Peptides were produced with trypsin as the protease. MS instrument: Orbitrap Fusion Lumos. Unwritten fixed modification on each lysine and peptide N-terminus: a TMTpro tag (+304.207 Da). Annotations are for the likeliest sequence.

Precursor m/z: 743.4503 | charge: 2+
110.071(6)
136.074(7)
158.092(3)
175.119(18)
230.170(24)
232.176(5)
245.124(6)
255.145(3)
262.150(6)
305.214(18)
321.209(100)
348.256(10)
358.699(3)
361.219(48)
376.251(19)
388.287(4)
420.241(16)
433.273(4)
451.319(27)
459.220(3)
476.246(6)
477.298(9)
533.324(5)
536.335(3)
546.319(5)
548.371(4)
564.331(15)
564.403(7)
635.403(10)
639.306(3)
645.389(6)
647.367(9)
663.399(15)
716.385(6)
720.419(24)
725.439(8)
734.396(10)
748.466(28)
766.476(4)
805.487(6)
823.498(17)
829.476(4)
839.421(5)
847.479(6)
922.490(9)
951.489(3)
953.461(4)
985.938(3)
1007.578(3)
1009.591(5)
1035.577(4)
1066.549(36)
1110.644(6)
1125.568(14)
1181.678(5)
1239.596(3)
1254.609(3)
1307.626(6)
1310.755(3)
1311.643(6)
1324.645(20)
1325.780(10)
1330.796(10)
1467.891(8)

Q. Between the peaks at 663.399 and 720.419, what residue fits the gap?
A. For a gap of 57.020, the match is glycine (G), with residue mass 57.021.

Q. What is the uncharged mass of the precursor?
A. Take the m/z, subtract 1.00728, multiply what remains by 2, and you get 1484.886 Da.

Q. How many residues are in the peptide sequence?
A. Peptide length = 8 residues.

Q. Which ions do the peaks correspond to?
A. 451.319 = y1 +K, 564.403 = y2 +L, 766.476 = y3 +W(+15.99), 823.498 = y4 +G, 1009.591 = y6 +SV, 1110.644 = y7 +T, 376.251 = b1 +A, 477.298 = b2 +T, 564.331 = b3 +S, 663.399 = b4 +V, 720.419 = b5 +G, 922.490 = b6 +W(+15.99), 1035.577 = b7 +L, 748.466 = y3-H2O, 805.487 = y4-H2O, 546.319 = b3-H2O, 645.389 = b4-H2O, 348.256 = a1, 536.335 = a3, 635.403 = a4, 1007.578 = a7, 305.214 = intact tag

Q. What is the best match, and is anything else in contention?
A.
- ATSVGW(+15.99)LK [highly likely]

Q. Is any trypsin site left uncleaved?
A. None were missed.

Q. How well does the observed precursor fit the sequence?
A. From the calculated m/z, 743.4497, an error of +0.8 ppm follows.

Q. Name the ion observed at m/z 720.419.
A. The m/z 720.419 peak is b5, meaning the first 5 residues (ATSVG), charge 1+.